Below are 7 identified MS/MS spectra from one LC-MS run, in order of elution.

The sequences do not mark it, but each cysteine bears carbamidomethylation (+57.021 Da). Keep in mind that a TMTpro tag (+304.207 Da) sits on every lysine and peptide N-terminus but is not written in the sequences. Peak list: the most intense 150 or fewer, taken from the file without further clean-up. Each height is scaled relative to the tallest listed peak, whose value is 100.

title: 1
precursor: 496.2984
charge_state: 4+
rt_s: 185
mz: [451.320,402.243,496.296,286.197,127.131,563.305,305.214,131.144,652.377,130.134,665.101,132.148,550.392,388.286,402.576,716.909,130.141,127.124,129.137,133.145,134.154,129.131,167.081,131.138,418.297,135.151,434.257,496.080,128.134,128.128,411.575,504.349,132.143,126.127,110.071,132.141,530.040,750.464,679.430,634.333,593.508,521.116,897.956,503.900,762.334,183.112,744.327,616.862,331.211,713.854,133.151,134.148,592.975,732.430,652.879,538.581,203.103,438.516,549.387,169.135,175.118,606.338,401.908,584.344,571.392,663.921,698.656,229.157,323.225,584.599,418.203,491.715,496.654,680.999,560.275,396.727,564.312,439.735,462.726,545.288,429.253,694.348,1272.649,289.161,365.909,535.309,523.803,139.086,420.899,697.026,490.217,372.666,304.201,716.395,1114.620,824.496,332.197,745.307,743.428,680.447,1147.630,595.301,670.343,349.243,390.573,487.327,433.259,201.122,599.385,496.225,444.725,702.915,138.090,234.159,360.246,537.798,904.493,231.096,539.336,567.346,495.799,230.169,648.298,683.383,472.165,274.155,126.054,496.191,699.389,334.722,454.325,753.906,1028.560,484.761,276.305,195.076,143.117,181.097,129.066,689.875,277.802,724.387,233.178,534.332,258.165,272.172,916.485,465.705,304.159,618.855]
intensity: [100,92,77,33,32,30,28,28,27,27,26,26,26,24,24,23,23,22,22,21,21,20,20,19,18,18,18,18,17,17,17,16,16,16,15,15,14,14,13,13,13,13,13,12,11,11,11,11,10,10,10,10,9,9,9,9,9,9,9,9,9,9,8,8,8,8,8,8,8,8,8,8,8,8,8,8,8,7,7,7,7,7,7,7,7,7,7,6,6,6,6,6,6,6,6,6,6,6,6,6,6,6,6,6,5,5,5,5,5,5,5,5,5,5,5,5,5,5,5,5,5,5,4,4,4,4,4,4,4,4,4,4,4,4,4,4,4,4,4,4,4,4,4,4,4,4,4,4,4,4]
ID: EEAKS[-18.0106]PAEVK - 85%
Chemical formula: C70[13C]21H151N15[15N]6O26
Precursor mass error: -1.0 ppm
Explained intensity: 46%
Matched peaks:
ion	m/z
tag reporter	126.13
tag reporter	127.12
tag reporter	127.13
tag reporter	128.13
tag reporter	128.13
tag reporter	129.13
tag reporter	129.14
tag reporter	130.13
tag reporter	130.14
tag reporter	131.14
tag reporter	131.14
tag reporter	132.14
tag reporter	132.14
tag reporter	132.15
tag reporter	133.15
tag reporter	133.15
tag reporter	134.15
tag reporter	134.15
tag reporter	135.15
whole tag	305.21
y3-H2O^2	331.21
b1	434.26
y1	451.32
prec^4	496.30
a2	535.31
b2-H2O	545.29
y2	550.39
b2	563.31
b2 M+1	564.31
KS[-18.0106]P internal	599.39
a3	606.34
b6^2	616.86
b3	634.33
b7^2	652.38
b7^2 M+1	652.88
y3	679.43
b8^2	716.91
y4	750.46

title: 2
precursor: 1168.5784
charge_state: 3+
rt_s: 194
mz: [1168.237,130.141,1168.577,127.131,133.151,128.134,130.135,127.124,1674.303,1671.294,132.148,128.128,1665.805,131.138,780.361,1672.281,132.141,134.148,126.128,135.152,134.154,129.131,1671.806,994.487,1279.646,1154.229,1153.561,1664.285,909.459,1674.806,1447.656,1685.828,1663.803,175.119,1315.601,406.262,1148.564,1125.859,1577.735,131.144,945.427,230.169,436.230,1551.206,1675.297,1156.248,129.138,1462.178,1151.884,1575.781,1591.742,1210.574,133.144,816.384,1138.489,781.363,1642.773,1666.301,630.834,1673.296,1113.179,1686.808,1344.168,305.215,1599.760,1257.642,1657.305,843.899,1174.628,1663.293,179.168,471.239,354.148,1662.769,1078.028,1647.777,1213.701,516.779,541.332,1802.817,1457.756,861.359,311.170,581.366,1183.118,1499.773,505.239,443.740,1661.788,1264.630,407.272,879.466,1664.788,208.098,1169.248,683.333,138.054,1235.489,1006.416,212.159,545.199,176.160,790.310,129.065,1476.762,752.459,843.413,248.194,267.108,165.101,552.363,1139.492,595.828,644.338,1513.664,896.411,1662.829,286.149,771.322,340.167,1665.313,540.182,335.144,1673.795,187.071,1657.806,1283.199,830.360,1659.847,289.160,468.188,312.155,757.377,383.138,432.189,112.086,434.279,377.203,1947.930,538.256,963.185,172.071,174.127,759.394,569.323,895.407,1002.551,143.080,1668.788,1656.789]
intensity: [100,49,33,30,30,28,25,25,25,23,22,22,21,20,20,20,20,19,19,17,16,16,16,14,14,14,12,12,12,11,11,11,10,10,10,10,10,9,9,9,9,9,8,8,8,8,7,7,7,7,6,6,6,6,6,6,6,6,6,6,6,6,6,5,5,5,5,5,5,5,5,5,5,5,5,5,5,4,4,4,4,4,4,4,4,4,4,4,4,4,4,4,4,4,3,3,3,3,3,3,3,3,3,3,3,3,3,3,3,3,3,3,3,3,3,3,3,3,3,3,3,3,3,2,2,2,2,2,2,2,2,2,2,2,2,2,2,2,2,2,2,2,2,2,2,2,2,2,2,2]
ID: TYCSEPEKVDKDNEDFQESNR isolated at M+1 - 90%
Chemical formula: C130[13C]21H235N33[15N]6O53S
Explained intensity: 54%
Matched peaks:
ion	m/z
R-NH3 immonium	112.09
tag reporter	126.13
tag reporter	127.12
tag reporter	127.13
tag reporter	128.13
tag reporter	128.13
tag reporter	129.13
tag reporter	129.14
tag reporter	130.14
tag reporter	130.14
tag reporter	131.14
tag reporter	131.14
tag reporter	132.14
tag reporter	132.15
tag reporter	133.14
tag reporter	133.15
tag reporter	134.15
tag reporter	134.15
tag reporter	135.15
y1	175.12
y2	289.16
whole tag	305.22
b1	406.26
y4	505.24
a2	541.33
b2	569.32
y6	780.36
y6 M+1	781.36
b4	816.38
y11^2	843.41
b10^2	909.46
b5	945.43
y8-H2O	1006.42
y9	1138.49
y9 M+1	1139.49
prec^3	1168.24
prec^3 M+1	1168.58
b12-NH3^2	1174.63
b12^2	1183.12
y10-H2O	1235.49
y16^2	1279.65
y17^2	1344.17
b17^2	1499.77
y11-NH3	1668.79
y11	1685.83

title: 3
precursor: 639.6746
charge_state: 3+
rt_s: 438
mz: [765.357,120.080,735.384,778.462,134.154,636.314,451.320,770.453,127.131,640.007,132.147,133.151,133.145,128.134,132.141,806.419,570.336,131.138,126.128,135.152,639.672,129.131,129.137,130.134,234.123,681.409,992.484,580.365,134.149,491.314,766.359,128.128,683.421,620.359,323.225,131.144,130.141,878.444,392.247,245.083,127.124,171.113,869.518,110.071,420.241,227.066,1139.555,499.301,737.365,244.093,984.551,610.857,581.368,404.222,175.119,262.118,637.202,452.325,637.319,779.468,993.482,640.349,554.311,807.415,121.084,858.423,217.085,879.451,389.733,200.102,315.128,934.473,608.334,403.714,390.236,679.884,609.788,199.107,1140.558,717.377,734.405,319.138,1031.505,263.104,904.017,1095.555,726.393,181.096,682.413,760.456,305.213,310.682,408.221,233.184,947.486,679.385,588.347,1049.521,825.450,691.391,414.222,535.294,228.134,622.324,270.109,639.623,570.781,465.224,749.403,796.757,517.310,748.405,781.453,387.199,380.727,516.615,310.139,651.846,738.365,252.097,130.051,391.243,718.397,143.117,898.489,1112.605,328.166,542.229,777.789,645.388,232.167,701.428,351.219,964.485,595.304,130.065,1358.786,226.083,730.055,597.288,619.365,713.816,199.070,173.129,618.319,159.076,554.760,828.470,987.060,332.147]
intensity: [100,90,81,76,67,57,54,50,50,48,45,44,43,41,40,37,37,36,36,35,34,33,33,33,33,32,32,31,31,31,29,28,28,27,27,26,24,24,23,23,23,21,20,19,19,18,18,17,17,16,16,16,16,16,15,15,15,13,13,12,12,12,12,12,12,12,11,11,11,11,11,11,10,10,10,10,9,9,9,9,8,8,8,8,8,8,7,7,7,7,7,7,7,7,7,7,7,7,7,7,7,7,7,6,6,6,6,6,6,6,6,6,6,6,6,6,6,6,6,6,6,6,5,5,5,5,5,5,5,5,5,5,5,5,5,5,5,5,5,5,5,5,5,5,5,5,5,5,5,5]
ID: DTDELNFPTEK - 99%
Chemical formula: C72[13C]14H135N15[15N]4O29
Precursor mass error: -0.2 ppm
Explained intensity: 58%
Matched peaks:
ion	m/z
F immonium	120.08
F immonium M+1	121.08
tag reporter	126.13
tag reporter	127.12
tag reporter	127.13
tag reporter	128.13
tag reporter	128.13
tag reporter	129.13
tag reporter	129.14
tag reporter	130.13
tag reporter	130.14
tag reporter	131.14
tag reporter	131.14
tag reporter	132.14
tag reporter	132.15
tag reporter	133.15
tag reporter	133.15
tag reporter	134.15
tag reporter	134.15
tag reporter	135.15
whole tag	305.21
y4-H2O^2	380.73
y4^2	389.73
y4^2 M+1	390.24
a1	392.25
b1	420.24
y1	451.32
y1 M+1	452.33
y2	580.37
y2 M+1	581.37
b3	636.31
b3 M+1	637.32
prec^3	639.67
prec^3 M+1	640.01
y3	681.41
y3 M+1	682.41
a4	737.37
a4 M+1	738.37
y4-H2O	760.46
b4	765.36
b4 M+1	766.36
y4	778.46
y4 M+1	779.47
b5	878.44
b5 M+1	879.45
a6	964.49
b6	992.48
b6 M+1	993.48
b7	1139.56
b7 M+1	1140.56

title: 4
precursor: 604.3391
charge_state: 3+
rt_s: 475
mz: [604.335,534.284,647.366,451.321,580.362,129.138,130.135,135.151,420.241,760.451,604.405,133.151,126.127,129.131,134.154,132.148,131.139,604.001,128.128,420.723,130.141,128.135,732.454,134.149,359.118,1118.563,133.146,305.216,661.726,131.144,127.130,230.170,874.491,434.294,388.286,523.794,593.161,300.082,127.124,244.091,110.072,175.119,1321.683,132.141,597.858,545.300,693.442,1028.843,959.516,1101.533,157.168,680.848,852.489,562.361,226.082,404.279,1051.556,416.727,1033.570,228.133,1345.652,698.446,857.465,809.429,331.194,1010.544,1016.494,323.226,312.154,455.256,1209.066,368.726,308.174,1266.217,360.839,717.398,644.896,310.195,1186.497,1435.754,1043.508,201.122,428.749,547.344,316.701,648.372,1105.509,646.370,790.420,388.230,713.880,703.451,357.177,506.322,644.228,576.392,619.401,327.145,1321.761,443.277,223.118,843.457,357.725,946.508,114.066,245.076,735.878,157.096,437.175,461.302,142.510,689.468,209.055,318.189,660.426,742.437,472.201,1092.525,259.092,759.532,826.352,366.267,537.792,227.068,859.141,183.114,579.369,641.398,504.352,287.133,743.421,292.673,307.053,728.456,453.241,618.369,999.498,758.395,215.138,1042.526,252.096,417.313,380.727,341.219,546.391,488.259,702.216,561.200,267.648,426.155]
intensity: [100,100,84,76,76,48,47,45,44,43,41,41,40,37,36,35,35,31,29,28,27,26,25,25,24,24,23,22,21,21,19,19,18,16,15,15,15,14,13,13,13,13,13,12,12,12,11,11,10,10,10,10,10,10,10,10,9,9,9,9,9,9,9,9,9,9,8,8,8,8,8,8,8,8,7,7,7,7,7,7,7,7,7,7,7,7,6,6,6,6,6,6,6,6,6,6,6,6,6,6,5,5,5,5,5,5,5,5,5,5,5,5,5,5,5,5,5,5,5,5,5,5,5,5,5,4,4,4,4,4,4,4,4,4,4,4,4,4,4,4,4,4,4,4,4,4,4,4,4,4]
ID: N[+0.9840]NLLNEDLEK - 95%
Chemical formula: C66[13C]14H133N15[15N]4O27
Precursor mass error: -0.8 ppm
Explained intensity: 62%
Matched peaks:
ion	m/z
tag reporter	126.13
tag reporter	127.12
tag reporter	127.13
tag reporter	128.13
tag reporter	128.14
tag reporter	129.13
tag reporter	129.14
tag reporter	130.14
tag reporter	130.14
tag reporter	131.14
tag reporter	131.14
tag reporter	132.14
tag reporter	132.15
tag reporter	133.15
tag reporter	133.15
tag reporter	134.15
tag reporter	134.15
tag reporter	135.15
NE-H2O internal	226.08
ED-H2O internal	227.07
NL internal	228.13
NE internal	244.09
ED internal	245.08
whole tag	305.22
NLL internal	341.22
LNE internal	357.18
NED internal	359.12
b1	420.24
y1-NH3	434.29
y1	451.32
LNED internal	472.20
b2	534.28
y2	580.36
prec^3	604.34
b3	647.37
b3 M+1	648.37
y3	693.44
a4	732.45
b4-H2O	742.44
b4-NH3	743.42
b4	760.45
b5-NH3	857.47
b5	874.49
y6	1051.56
b7-NH3	1101.53
b7	1118.56

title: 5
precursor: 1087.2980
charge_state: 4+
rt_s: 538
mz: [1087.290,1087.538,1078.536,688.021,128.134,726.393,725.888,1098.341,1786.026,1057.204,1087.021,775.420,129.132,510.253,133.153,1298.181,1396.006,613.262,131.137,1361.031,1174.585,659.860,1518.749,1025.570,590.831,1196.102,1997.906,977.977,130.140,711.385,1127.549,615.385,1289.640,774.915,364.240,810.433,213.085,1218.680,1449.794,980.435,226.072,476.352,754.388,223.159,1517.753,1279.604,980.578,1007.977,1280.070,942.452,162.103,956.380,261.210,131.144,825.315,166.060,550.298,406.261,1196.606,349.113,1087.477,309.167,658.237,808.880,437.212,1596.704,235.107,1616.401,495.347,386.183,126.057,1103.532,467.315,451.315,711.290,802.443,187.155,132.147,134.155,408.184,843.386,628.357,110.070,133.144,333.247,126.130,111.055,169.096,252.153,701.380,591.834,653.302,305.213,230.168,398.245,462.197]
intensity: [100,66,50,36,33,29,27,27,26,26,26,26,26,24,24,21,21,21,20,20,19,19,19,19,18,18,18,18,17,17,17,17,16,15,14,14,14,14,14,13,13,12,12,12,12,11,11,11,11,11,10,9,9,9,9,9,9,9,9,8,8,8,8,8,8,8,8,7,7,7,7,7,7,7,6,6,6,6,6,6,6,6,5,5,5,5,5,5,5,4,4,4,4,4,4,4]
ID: KEDAEHMVAAQQDTLDADIHIETEDQGMYK isolated at M+2 - 85%
Chemical formula: C167[13C]21H298N42[15N]6O64S2
Explained intensity: 26%
Matched peaks:
ion	m/z
H immonium	110.07
tag reporter	126.13
tag reporter	128.13
tag reporter	129.13
tag reporter	130.14
tag reporter	131.14
tag reporter	131.14
tag reporter	132.15
tag reporter	133.14
tag reporter	133.15
tag reporter	134.16
whole tag	305.21
y1	451.32
b6^2	659.86
b13^3	688.02
b8^2	774.92
b8^2 M+1	775.42
y4	802.44
b9^2	810.43
y7	1174.59
b16^2	1196.10
b16^2 M+1	1196.61
y10	1517.75
y10 M+1	1518.75

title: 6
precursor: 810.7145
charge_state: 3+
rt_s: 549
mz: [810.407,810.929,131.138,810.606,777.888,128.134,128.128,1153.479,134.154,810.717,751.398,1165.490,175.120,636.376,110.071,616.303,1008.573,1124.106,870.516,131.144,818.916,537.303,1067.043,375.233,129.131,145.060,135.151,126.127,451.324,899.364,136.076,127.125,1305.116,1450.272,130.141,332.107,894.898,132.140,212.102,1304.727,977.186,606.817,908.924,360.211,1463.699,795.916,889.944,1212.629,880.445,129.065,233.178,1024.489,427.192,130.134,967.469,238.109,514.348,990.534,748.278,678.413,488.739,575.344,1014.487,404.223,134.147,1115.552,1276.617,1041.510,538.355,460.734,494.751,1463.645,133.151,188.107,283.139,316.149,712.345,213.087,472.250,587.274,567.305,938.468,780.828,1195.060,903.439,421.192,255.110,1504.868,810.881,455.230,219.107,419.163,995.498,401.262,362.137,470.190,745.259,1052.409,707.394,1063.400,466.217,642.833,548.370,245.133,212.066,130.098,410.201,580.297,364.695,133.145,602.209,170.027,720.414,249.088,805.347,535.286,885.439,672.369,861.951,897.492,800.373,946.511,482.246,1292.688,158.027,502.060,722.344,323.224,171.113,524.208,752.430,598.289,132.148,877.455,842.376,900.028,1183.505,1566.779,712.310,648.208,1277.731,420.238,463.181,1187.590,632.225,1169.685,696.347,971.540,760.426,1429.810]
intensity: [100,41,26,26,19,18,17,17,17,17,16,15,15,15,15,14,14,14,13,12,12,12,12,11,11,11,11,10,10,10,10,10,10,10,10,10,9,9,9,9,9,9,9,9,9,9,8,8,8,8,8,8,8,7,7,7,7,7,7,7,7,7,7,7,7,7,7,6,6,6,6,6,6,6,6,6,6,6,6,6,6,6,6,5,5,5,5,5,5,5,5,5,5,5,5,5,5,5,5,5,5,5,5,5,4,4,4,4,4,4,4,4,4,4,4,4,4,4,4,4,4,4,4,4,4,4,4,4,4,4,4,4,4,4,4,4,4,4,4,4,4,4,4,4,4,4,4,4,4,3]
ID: MTVDESGQLISCSMDD[-18.0106]TVR - 85%
Chemical formula: C92[13C]7H165N25[15N]2O37S3
Precursor mass error: +0.8 ppm
Explained intensity: 26%
Matched peaks:
ion	m/z
tag reporter	126.13
tag reporter	127.13
tag reporter	128.13
tag reporter	128.13
tag reporter	129.13
tag reporter	130.13
tag reporter	130.14
tag reporter	131.14
tag reporter	131.14
tag reporter	132.14
tag reporter	132.15
tag reporter	133.15
tag reporter	133.15
tag reporter	134.15
tag reporter	134.15
tag reporter	135.15
y1	175.12
y3	375.23
y4-NH3	455.23
y4	472.25
b2	537.30
y5	587.27
b3	636.38
b4	751.40
y7	805.35
b5	880.45
b6	967.47
b7	1024.49
y9	1052.41
y10	1165.49
y13	1463.65

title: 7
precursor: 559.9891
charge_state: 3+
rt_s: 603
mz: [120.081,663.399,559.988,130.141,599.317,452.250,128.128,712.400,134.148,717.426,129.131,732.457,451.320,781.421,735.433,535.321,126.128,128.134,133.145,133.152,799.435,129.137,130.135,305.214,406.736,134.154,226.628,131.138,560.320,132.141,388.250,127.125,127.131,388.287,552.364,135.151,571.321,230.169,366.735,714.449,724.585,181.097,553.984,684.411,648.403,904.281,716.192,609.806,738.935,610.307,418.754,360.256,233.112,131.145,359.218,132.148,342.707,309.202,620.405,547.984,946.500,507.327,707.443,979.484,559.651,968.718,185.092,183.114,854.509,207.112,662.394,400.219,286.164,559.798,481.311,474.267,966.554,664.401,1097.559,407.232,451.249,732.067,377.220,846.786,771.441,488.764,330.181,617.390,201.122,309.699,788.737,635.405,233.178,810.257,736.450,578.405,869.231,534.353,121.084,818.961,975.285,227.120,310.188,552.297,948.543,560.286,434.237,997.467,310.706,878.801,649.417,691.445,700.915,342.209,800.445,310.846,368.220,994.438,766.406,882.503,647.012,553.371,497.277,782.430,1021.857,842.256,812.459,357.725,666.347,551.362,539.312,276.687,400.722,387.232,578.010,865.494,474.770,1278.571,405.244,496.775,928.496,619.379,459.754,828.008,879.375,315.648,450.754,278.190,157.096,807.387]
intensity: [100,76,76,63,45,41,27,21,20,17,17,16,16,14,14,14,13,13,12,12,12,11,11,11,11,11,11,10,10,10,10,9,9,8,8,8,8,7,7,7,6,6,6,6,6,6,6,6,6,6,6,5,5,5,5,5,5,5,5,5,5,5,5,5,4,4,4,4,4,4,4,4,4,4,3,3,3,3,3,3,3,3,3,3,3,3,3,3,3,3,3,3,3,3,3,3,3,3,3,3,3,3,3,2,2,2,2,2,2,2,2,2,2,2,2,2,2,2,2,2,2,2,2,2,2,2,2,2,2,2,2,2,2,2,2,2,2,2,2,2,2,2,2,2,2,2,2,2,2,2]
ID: M[+15.9949]FLSFPT[-18.0106]TK - 85% or M[+15.9949]FLSFPTT[-18.0106]K - 5%
The fragments leave the site open.
Chemical formula: C67[13C]14H126N12[15N]4O19S
Precursor mass error: -0.1 ppm
Explained intensity: 66%
Matched peaks, assuming the first:
ion	m/z
F immonium	120.08
F immonium M+1	121.08
tag reporter	126.13
tag reporter	127.13
tag reporter	127.13
tag reporter	128.13
tag reporter	128.13
tag reporter	129.13
tag reporter	129.14
tag reporter	130.14
tag reporter	130.14
tag reporter	131.14
tag reporter	131.15
tag reporter	132.14
tag reporter	132.15
tag reporter	133.15
tag reporter	133.15
tag reporter	134.15
tag reporter	134.15
tag reporter	135.15
T[-18.0106]T-CO internal	157.10
PT[-18.0106] internal	181.10
LS-H2O internal	183.11
T[-18.0106]T internal	185.09
LS internal	201.12
y2^2	276.69
whole tag	305.21
y3-H2O^2	309.20
y4-H2O^2	357.73
y4^2	366.74
y1	451.32
b1	452.25
y2-H2O	534.35
b2-CH4SO	535.32
y2	552.36
y2 M+1	553.37
prec-H2O^3	553.98
prec^3	559.99
prec^3 M+1	560.32
a2	571.32
b2	599.32
y3-H2O	617.39
y3	635.41
b3-CH4SO	648.40
a3	684.41
b3	712.40
y4-H2O	714.45
y4	732.46
b4-CH4SO	735.43
a4	771.44
b4-H2O	781.42
b4-H2O M+1	782.43
b4	799.44
b4 M+1	800.45
b5-CH4SO	882.50
b5-H2O	928.50
b5	946.50
y6-H2O	948.54
y6	966.55

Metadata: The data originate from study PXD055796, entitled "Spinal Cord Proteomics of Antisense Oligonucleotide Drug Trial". Species: Homo sapiens. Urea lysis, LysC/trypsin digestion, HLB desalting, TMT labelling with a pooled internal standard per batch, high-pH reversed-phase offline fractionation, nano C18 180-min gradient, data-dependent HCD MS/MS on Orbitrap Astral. Sample details: run type: fraction series; material: spinal cord tissue; extract: high-pH reversed-phase peptide fraction; fraction: 54. The proteins underwent trypsin digestion. MS instrument: Orbitrap Astral | fragmentation: HCD.